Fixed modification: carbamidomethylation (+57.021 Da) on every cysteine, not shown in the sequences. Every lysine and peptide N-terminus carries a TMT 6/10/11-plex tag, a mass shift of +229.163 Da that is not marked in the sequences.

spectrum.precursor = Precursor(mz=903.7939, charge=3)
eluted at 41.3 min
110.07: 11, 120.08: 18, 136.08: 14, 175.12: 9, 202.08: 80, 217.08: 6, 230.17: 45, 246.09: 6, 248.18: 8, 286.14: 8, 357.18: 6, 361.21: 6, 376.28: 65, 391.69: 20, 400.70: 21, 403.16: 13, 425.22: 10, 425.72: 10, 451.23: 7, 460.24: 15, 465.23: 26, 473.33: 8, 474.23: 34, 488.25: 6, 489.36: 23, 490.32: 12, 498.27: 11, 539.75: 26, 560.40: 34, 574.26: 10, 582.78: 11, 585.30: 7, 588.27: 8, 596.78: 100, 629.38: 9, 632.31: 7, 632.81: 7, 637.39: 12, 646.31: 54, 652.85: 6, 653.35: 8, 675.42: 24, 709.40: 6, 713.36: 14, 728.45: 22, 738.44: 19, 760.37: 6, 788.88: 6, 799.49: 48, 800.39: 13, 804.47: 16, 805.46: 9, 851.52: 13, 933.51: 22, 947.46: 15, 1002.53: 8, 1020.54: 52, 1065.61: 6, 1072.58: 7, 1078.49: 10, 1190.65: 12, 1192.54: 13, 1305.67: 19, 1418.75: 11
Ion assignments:
  376.28 y1 +K
  489.36 y2 +L
  560.40 y3 +A
  675.42 y4 +D
  804.47 y5 +E
  933.51 y6 +E
  1020.54 y7 +S
  1190.65 y9 +GI
  1305.67 y10 +D
  1418.75 y11 +L
  1192.54 b8
  596.78 b8(2+)
  646.31 b9(2+) +V
  760.37 b11(2+) +LD
  788.88 b12(2+) +G
  1002.53 y7-H2O
  588.27 b8-NH3(2+)
  217.08 internal SQ[Deamidated]
  286.14 internal LDG
  110.07 imm. H
  120.08 imm. F
  230.17 whole tag
Shortlist:
1) M[Oxidation]HSQ[Deamidated]SFIN[Deamidated]VLDGISEEDALK: probable, 85%
PTMs: oxidation on M1, deamidation on Q4 and deamidation on N8
Formula: C112[13C]8H191N25[15N]2O41S
Theoretical neutral mass: 2708.3621 Da
Explained intensity: 48%

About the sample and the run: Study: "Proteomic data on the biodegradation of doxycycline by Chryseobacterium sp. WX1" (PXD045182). Species sampled: Chryseobacterium sp. P567. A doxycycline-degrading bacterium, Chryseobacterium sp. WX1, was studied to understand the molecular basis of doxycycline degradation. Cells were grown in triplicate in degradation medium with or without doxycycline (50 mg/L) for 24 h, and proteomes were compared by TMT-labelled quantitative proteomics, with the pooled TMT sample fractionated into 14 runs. Sample conditions: strain: WX1; material: cells; time: 24 h; medium: doxycycline degradation medium. enzyme=trypsin. The mass spectrometer used was Orbitrap Exploris 480, with HCD as the fragmentation method.